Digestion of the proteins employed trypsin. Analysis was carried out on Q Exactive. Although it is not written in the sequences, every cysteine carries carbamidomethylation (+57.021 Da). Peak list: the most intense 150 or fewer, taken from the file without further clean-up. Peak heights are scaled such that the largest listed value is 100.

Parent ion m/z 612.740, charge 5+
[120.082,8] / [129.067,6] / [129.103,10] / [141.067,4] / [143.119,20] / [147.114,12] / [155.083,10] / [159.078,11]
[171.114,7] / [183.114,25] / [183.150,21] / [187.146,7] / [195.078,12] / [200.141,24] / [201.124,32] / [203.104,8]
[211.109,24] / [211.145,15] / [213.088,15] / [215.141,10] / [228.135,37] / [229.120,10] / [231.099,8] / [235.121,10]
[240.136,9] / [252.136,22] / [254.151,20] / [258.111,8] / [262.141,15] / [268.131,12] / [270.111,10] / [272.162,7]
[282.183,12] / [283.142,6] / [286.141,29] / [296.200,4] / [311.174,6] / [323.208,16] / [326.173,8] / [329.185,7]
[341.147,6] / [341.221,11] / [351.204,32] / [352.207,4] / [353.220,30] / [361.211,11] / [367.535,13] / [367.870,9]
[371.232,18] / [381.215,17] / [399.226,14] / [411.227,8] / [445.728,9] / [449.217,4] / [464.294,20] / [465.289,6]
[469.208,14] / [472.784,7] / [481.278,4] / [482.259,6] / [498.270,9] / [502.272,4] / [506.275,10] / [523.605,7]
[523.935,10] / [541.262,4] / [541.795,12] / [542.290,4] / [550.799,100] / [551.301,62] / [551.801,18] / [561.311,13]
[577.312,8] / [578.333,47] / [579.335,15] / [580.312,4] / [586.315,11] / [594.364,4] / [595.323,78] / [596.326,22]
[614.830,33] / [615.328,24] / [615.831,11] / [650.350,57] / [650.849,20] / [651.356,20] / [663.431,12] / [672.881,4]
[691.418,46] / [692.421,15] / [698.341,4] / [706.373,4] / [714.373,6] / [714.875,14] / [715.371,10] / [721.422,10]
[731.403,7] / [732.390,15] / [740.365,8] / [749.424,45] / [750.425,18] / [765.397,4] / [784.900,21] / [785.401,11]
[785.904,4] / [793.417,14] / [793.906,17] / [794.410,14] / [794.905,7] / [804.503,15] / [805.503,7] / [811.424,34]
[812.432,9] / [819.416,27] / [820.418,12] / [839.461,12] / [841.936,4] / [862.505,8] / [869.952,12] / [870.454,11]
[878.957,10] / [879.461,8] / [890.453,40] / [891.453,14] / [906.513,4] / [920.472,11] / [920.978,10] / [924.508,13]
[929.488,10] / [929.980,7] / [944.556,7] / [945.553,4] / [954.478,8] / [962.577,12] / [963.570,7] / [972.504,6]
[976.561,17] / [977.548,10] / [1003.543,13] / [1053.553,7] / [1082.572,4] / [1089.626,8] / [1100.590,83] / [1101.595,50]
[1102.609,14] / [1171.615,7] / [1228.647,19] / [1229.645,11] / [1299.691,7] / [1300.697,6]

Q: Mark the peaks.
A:
ion	m/z
y1	147.11
y2	262.14
y3	361.21
y4	498.27
y5	595.32
y6	732.39
y7	819.42
y8	890.45
y8(2+)	445.73
y9	1003.54
y9(2+)	502.27
y10	1100.59
y10(2+)	550.80
y10(3+)	367.54
y11	1171.62
y11(2+)	586.32
y12	1228.65
y12(2+)	614.83
y13	1299.69
y14(2+)	714.88
y15(2+)	765.40
y16(2+)	793.91
y18(2+)	878.96
y19(2+)	929.49
y30(3+)	977.55
b2	229.12
b3	286.14
b4	399.23
b7	650.35
b8	749.42
b9	862.51
b10	976.56
b11	1089.63
y1-18	129.10
y5-18	577.31
y6-18	714.37
y10-18	1082.57
y10-18(2+)	541.80
y10-17(2+)	542.29
y16-18(2+)	784.90
y17-17(2+)	841.94
y18-18(2+)	869.95
y19-18(2+)	920.47
b2-18	211.11
b3-18	268.13
b4-18	381.22
b8-18	731.40
a2	201.12
a4	371.23
internal AG	129.07
internal TG-18	141.07
internal GL-28	143.12
internal PG	155.08
internal TG	159.08
internal GL	171.11
internal LP-28	183.15
internal LT-28	187.15
internal LN-28	200.14
internal TE-28	203.10
internal LP	211.15
internal TE-18	213.09
internal LT	215.14
internal LN	228.14
internal TE	231.10
internal HP	235.12
internal PPG	252.14
internal PGV	254.15
internal EAG	258.11
internal LTG	272.16
internal APL	282.18
internal TGLG	329.19
internal LNI	341.22
internal PPGV	351.20
internal APLA	353.22
internal PHVD	449.22
internal PGVLN	481.28
internal PLASH	506.28
internal PPGVLN	578.33
internal PGVLNI	594.36
internal PPGV+i	352.21
y10(3+)+i	367.87
y10(2+)+i	551.30
y10(2+)+2i	551.80
internal PPGVLN+i	579.34
y5+i	596.33
y12(2+)+i	615.33
y12(2+)+2i	615.83
b7+i	651.36
y14(2+)+i	715.37
b8+i	750.43
y16-18(2+)+i	785.40
y16-18(2+)+2i	785.90
y16(2+)+i	794.41
y16(2+)+2i	794.91
y7+i	820.42
y18-18(2+)+i	870.45
y18(2+)+i	879.46
y8+i	891.45
y19-18(2+)+i	920.98
y10+i	1101.60
y12+i	1229.65
y13+i	1300.70

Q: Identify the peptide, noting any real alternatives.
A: EVGLPPGVLNILTGLGTEAGAPLASHPHVDK
Confidence: almost certain

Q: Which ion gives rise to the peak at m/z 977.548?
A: m/z 977.548 corresponds to y30(3+), i.e. the last 30 residues (VGLPPGVLNILTGLGTEAGAPLASHPHVDK), charge 3+.

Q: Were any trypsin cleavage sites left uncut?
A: There are none.